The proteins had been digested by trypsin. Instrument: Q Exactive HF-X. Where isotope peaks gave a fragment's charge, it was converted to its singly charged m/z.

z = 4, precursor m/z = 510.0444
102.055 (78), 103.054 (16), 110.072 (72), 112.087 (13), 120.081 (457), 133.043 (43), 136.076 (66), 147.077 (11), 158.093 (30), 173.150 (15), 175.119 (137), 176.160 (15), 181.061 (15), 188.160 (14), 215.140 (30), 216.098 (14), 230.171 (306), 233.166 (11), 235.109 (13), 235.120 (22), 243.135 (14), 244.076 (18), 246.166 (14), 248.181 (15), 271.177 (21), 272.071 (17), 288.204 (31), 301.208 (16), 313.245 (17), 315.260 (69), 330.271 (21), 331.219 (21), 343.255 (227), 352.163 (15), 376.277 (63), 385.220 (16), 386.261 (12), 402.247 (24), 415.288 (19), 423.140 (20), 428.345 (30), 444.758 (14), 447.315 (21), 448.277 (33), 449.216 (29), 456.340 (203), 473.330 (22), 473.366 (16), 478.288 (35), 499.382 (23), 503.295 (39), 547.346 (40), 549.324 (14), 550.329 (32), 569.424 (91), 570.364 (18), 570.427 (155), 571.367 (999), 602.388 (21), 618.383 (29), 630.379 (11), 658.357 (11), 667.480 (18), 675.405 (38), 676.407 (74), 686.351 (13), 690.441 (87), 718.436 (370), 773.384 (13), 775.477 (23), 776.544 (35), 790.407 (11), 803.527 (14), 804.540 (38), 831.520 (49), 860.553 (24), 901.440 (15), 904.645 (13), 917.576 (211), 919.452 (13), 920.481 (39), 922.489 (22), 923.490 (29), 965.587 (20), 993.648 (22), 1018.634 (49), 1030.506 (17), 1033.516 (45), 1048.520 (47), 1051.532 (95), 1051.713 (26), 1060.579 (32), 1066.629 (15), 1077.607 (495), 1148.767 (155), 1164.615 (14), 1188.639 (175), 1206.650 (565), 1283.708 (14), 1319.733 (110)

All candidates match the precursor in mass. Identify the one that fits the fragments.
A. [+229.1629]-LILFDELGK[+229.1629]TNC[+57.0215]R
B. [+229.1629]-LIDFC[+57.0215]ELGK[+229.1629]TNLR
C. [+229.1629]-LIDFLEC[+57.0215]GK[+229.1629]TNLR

C: [+229.1629]-LIDFLEC[+57.0215]GK[+229.1629]TNLR.

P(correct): 99%
Peak annotations:
- y1, 175.119
- y2, 288.204
- y3, 402.247
- y4, 503.295
- y5, 860.553
- y6, 917.576
- y7, 1077.607
- y8, 1206.650
- y9, 1319.733
- b1, 343.255
- b2, 456.340
- b3, 571.367
- b4, 718.436
- b5, 831.520
- y1-NH3, 158.093
- y2-NH3, 271.177
- y3-NH3, 385.220
- y7-NH3, 1060.579
- y8-H2O, 1188.639
- a1, 315.260
- a2, 428.345
- a4, 690.441
- a5, 803.527
- internal LE-CO, 215.140
- internal TN, 216.098
- internal LE, 243.135
- internal GK[+229.1629], 415.288
- internal GK[+229.1629]TN, 630.379
- imm E, 102.055
- imm R-NH3, 112.087
- imm F, 120.081
- imm C(cam), 133.043
- cleaved tag, 230.171